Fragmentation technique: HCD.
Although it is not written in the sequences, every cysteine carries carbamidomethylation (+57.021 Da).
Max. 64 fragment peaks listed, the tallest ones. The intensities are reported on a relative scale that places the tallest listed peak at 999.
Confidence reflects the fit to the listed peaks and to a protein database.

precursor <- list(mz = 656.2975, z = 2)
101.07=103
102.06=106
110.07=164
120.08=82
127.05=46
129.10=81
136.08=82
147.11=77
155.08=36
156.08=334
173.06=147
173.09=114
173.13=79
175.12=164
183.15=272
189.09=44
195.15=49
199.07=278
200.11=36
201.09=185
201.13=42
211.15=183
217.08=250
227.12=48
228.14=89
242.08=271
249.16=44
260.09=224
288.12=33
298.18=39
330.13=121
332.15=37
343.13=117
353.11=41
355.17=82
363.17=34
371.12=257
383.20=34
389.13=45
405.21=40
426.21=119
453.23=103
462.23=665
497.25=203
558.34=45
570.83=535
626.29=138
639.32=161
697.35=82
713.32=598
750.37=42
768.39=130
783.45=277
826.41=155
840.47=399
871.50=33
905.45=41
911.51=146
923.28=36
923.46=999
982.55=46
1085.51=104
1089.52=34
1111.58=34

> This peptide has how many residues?
Peptide length = 13 residues.

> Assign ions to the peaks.
immonium Q 101.07; immonium E 102.06; immonium H 110.07; y1 156.08; b2 173.06; int EA-28 173.09; int LS-28 173.13; int PL-28 183.15; int SE-28 189.09; int SE-18 199.07; int AQ 200.11; int EA 201.09; int LS 201.13; int PL 211.15; int SE 217.08; y2 227.12; b3-18 242.08; b3 260.09; int SEA 288.12; int PLS 298.18; y3 355.17; b4-18 371.12; b4 389.13; y4 426.21; y9-18^2 453.23; y9^2 462.23; y5 497.25; y6 626.29; y7 713.32; y8 826.41; y9-18 905.45; y9 923.46

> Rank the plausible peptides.
GDSEPLSEAAQAH, high, 99%

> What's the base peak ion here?
The ion at m/z 923.46 is y9, corresponding to the last 9 residues (PLSEAAQAH), charge 1+.